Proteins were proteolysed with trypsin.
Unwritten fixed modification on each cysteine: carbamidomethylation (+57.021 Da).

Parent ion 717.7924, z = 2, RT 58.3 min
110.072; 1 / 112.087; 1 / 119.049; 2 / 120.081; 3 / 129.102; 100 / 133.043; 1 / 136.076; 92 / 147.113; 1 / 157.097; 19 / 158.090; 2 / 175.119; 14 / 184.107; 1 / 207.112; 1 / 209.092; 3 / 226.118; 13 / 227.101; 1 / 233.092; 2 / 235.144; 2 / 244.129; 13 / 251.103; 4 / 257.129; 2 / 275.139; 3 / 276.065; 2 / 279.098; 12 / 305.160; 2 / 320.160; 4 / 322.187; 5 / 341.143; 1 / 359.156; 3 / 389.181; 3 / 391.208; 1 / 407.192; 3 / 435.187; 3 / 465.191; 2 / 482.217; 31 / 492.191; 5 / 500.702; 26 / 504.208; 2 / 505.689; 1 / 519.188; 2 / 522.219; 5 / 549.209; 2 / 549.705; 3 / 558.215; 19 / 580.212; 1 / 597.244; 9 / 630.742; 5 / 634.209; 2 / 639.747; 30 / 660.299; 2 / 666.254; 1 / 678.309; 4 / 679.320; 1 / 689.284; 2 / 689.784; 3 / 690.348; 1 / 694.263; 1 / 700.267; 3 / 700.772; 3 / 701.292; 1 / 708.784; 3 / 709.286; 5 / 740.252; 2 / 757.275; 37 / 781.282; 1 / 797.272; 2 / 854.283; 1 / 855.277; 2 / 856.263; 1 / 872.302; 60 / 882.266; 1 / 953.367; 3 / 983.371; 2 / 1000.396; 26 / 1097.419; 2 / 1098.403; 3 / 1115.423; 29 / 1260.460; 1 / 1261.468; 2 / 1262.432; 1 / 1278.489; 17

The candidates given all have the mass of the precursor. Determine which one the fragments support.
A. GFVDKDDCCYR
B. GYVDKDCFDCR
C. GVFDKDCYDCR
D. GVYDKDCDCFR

It's D: GVYDKDCDCFR.

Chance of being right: 99%
Assignments:
R-NH3 immonium: 112.087
F immonium: 120.081
a2+: 129.102
C(cam) immonium: 133.043
Y immonium: 136.076
b2+: 157.097
y1-NH3+: 158.090
y1+: 175.119
int(DK): 244.129
int(YD-CO): 251.103
int(DC): 276.065
int(YD): 279.098
y2-NH3+: 305.160
b3+: 320.160
y2+: 322.187
int(DKD): 359.156
a4+: 407.192
b4+: 435.187
y3-NH3+: 465.191
y3+: 482.217
y7-NH3++: 492.191
y7++: 500.702
int(DKDC): 519.188
int(YDKD): 522.219
y8-H2O++: 549.209
y8-NH3++: 549.705
y8++: 558.215
y4-NH3+: 580.212
y4+: 597.244
b10++: 630.742
y9++: 639.747
b6-H2O+: 660.299
b6+: 678.309
y10++: 689.284
y10++ iso1: 689.784
p-H2O++: 708.784
p-H2O++ iso1: 709.286
y5-NH3+: 740.252
y5+: 757.275
y6-H2O+: 854.283
y6-NH3+: 855.277
y6+: 872.302
b8+: 953.367
y7-NH3+: 983.371
y7+: 1000.396
y8-H2O+: 1097.419
y8-NH3+: 1098.403
y8+: 1115.423
b10+: 1260.460
y9-NH3+: 1261.468
y9+: 1278.489